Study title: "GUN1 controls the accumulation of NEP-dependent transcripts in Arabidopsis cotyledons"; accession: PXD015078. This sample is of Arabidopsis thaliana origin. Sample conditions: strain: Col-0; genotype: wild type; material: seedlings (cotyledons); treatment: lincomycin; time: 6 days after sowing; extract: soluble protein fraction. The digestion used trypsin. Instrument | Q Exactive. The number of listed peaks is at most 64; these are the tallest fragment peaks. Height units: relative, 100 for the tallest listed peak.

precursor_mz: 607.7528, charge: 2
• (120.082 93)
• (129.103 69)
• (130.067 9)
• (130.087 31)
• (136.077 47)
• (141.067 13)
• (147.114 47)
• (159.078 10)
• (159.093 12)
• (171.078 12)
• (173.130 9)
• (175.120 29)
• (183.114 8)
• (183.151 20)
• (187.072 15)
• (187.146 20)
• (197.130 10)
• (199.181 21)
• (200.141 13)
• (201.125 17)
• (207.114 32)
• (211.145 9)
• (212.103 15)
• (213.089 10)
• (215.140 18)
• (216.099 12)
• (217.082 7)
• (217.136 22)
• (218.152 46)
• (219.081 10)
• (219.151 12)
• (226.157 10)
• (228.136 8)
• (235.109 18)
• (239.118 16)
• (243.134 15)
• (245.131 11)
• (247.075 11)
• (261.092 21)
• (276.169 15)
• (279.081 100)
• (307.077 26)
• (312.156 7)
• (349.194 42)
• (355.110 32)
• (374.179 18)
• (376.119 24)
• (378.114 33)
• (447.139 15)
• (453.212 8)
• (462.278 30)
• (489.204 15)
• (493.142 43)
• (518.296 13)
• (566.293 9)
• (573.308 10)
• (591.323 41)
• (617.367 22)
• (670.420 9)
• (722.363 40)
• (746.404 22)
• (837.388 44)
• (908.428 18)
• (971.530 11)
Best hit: C(+39.99)YADMELMAK
Confidence: medium, 75%
Could also be: something unlisted (very low, 25%)
Peak assignments: 129.10 y1-H2O, 130.09 y1-NH3, 136.08 imm(Y), 147.11 y1, 159.08 int AD-CO, 187.07 int AD, 200.14 y2-H2O, 201.13 y2-NH3, 207.11 int YA-CO, 215.14 int EL-CO, 218.15 y2, 219.08 int DM-CO, 235.11 int YA, 243.13 int EL, 247.08 int DM, 261.09 int ME, 279.08 a2, 307.08 b2, 349.19 y3, 374.18 int MEL, 376.12 int DME, 378.11 b3, 462.28 y4, 489.20 int DMEL, 493.14 b4, 573.31 y5-H2O, 591.32 y5, 722.36 y6, 837.39 y7, 908.43 y8